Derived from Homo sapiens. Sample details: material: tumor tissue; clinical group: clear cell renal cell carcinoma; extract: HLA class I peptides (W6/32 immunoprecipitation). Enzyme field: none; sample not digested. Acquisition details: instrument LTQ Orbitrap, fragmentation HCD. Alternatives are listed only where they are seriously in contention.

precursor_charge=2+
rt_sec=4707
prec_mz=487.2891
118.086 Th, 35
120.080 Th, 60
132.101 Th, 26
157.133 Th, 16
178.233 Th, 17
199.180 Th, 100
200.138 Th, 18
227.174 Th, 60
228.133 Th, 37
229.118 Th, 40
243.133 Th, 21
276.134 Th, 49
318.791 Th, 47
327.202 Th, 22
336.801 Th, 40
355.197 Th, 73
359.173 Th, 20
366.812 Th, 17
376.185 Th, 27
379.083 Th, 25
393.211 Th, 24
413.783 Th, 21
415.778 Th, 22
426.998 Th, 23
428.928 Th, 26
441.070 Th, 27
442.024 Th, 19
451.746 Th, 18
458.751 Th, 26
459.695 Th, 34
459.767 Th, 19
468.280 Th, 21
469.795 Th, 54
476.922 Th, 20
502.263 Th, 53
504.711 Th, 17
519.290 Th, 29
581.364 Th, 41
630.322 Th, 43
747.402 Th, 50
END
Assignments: 199.180 a2, 355.197 internal PTGV, 120.080 immonium F, 227.174 b2, 502.263 internal PTGVF, 747.402 y7, 630.322 internal PTGVFQ, 581.364 b6, 229.118 y2-17, 228.133 y2-18, 118.086 y1, 376.185 y3-17, 393.211 y3
Best candidate: LLPTGVFQV (prob. 90%)
Mods: none | Elemental formula: C47H76N10O12 | Explained intensity: 48% | Bonds covered: 3 of 8 | Protein: PHD finger protein 11 (PHF11, Q9UIL8) | Position in protein: 28-36 | Species: Homo sapiens | Precursor neutral mass: 972.564 Da | Order not shown by the fragments: P3-V6, F7-Q8